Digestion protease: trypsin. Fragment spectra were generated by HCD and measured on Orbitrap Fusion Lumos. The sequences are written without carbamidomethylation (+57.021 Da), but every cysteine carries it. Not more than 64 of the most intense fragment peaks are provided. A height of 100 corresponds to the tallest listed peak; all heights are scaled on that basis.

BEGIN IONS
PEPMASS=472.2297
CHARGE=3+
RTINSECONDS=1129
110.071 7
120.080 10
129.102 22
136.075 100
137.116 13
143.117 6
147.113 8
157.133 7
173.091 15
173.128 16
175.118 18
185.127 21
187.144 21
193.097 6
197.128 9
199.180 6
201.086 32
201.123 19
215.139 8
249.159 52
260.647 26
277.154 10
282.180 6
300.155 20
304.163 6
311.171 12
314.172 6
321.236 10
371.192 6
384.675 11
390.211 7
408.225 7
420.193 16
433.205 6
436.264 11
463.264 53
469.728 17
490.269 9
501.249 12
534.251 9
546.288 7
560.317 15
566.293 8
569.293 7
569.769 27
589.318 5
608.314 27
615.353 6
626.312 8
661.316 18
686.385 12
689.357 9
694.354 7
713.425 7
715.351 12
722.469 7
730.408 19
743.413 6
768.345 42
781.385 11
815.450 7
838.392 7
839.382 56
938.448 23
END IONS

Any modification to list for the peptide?
Yes, list a heavy SILAC label on R11 and a heavy SILAC label on K12.

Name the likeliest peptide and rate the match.
YLAEVACGDDR[Label:13C(6)15N(4)]K[Label:13C(6)15N(2)] (99%)

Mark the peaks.
ion	m/z
imm. Y	136.075
y1-H2O	137.116
LA-CO internal	157.133
AE-CO internal	173.091
LA internal	185.127
AE internal	201.086
a2	249.159
b2	277.154
AEV internal	300.155
LAE internal	314.172
y2	321.236
AEVA internal	371.192
y6++	384.675
y7++	420.193
y3	436.264
y8++	469.728
y9++	534.251
y10++	569.769
y5	608.314
y11++	626.312
y6	768.345
y7	839.382
y8	938.448